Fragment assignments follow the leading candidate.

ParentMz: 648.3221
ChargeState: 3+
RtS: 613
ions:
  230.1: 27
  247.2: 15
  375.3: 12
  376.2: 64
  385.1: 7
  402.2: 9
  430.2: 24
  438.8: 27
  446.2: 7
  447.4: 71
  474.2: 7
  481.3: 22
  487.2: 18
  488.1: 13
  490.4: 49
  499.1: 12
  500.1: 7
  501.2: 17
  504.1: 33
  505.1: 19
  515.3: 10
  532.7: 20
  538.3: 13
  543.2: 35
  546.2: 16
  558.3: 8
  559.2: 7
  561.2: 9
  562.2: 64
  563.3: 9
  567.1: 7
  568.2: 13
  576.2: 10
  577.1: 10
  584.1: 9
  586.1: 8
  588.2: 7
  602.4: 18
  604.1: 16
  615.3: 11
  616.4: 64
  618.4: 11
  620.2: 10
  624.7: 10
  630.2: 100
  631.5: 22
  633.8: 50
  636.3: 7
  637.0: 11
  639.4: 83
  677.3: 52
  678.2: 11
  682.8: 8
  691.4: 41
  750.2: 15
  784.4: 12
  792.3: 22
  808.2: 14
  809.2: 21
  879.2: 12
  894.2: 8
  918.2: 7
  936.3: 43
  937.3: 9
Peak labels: y1 +K(tmt) = 376.2; y3 +GE = 562.2; y4 +N(deam) = 677.3; y5 +D = 792.3; y6 +S = 879.2; y7 +G = 936.3; b2 +(tmt)-NH = 481.3; b3 +G = 538.3; b7 = 894.2; b7++ = 447.4; b8++ +I = 504.1; b9++ +G = 532.7; b10++ +S = 576.2; b11++ +D = 633.8; b12++ +N(deam) = 691.4; b14++ +GE = 784.4; y10-H2O++ = 588.2; b10-H2O++ = 567.1; b11-H2O++ = 624.7; y3 isotope = 563.3; y4 isotope = 678.2; y7 isotope = 937.3
Proposed sequence: (tmt)-NHGPDSGIGSDN(deam)GEK(tmt) (99%)
Mods: a TMT 6/10/11-plex tag on the N-terminus, deamidation on N12 and a TMT 6/10/11-plex tag on K15
Molecular formula: C74[13C]8H129N21[15N]2O31
Theoretical neutral mass: 1941.9434 Da
Precursor error: +0.6 ppm
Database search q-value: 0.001
Neutral mass: 1941.944 Da

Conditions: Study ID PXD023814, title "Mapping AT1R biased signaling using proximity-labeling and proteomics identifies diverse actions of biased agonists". Taxon: Homo sapiens. Sample details: material: cells (streptavidin-enriched proximity-labeled proteins); genotype: doxycycline-inducible AT1R-APEX overexpression; extract: biotin-streptavidin enrichment; method: TMT multiplexed labeling, Orbitrap. Proteolysis was carried out with trypsin. Fragmentation | CID. Expect fragment mass errors of up to 0.5 m/z.